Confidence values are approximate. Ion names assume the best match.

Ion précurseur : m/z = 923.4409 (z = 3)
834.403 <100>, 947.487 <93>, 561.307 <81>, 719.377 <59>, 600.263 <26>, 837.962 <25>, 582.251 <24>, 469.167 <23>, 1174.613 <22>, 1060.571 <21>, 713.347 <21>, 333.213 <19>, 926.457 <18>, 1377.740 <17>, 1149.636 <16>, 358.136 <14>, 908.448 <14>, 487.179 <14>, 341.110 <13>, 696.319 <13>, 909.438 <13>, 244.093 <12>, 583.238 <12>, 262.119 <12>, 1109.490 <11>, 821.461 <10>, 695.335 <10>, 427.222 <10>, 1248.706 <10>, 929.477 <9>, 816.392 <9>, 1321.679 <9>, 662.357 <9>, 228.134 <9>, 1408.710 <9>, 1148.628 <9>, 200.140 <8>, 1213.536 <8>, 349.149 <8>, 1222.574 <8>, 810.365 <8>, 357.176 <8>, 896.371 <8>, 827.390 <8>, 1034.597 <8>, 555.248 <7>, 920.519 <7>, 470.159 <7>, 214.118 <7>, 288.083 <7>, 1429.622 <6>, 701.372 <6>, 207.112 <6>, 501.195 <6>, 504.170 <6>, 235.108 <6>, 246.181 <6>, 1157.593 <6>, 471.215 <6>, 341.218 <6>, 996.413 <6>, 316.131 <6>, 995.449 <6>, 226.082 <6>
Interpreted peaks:
mz,ion
246.181,y2+ +VK
333.213,y3+ +S
561.307,y5+ +PM
662.357,y6+ +T
719.377,y7+ +G
834.403,y8+ +D
947.487,y9+ +L
1060.571,y10+ +L
1174.613,y11+ +N
1321.679,y12+ +F
1408.710,y13+ +S
244.093,b2+ +EN
487.179,b4+ +DQ
600.263,b5+ +L
713.347,b6+ +L
827.390,b7+ +N
926.457,b8+ +V
1213.536,b11+ +DGD
701.372,y7-H2O+
816.392,y8-H2O+
929.477,y9-H2O+
1157.593,y11-NH3+
226.082,b2-H2O+
341.110,b3-H2O+
469.167,b4-H2O+
582.251,b5-H2O+
583.238,b5-NH3+
695.335,b6-H2O+
696.319,b6-NH3+
810.365,b7-NH3+
908.448,b8-H2O+
909.438,b8-NH3+
1429.622,b13-H2O+
200.140,LN-CO internal
207.112,FS-CO internal
214.118,NV internal
228.134,LN internal
235.108,FS internal
262.119,FN internal
288.083,DGD internal
316.131,PMS internal
341.218,LLN internal
349.149,SFN internal
357.176,DQL internal
358.136,NDQ internal
Likeliest peptide: ENDQLLNVDGDFSFNLLDGTPMSVK
Confidence in the match: 0.99
Formula: C120H186N30O43S | Mass error: -0.1 ppm | Bond coverage: 18 of 24 | Taxon: Psylliodes chrysocephalus | Neutral mass: 2767.301 Da

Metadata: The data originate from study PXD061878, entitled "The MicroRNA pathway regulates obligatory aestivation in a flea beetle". The origin of the sample is Psylliodes chrysocephalus. Experimental condition: material: whole body, adult females (pool of 4). Digested with trypsin. Recorded with HCD fragmentation (instrument: Q Exactive).